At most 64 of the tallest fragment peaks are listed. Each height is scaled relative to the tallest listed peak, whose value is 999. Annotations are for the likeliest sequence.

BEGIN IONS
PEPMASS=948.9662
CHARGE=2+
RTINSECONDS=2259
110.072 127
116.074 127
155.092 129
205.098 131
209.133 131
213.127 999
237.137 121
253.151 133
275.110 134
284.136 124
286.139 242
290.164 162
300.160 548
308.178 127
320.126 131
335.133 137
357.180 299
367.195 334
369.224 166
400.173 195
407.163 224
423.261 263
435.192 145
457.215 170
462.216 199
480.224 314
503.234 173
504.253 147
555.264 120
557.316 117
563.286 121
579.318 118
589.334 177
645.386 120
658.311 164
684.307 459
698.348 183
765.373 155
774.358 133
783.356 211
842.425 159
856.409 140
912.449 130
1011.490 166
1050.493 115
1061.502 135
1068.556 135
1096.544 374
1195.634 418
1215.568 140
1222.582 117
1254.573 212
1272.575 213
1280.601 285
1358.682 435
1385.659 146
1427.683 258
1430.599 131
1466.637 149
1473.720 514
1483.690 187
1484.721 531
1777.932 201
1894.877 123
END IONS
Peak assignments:
110.07,imm. H
116.07,y1+
205.10,int. GF
213.13,y2+
237.14,int. VH
286.14,int. DLG
300.16,b3+
308.18,int. AVH
320.13,int. FGD
367.20,y4+
435.19,int. VYDG
589.33,b12-H2O++
684.31,y7-H2O+
783.36,y8-H2O+
842.43,b9-H2O+
1068.56,a11+
1096.54,b11+
1195.63,b12+
1280.60,y13+
1358.68,b13+
1427.68,y14+
1466.64,y15-H2O+
1473.72,b14+
1484.72,y15+
Peptide candidates:
  ALDLGFGDAVHVYDGPGPP: 99%
Calculated mass: 1895.9054 Da
Precursor error: +6.6 ppm
Intensity explained: 52%
Observed mass: 1895.918 Da
Residues whose order the peaks leave open: A1-D3, G7-H11, P16-G17

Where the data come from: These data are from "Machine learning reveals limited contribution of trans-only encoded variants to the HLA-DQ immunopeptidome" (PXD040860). Material from Homo sapiens was analysed. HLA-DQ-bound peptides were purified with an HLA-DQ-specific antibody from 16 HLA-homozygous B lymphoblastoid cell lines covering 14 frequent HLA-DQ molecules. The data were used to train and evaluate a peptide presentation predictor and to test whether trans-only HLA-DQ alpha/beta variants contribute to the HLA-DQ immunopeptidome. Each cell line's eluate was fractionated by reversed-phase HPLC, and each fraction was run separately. Digestion: none; peptides measured without protease treatment. Spectra from TripleTOF 5600.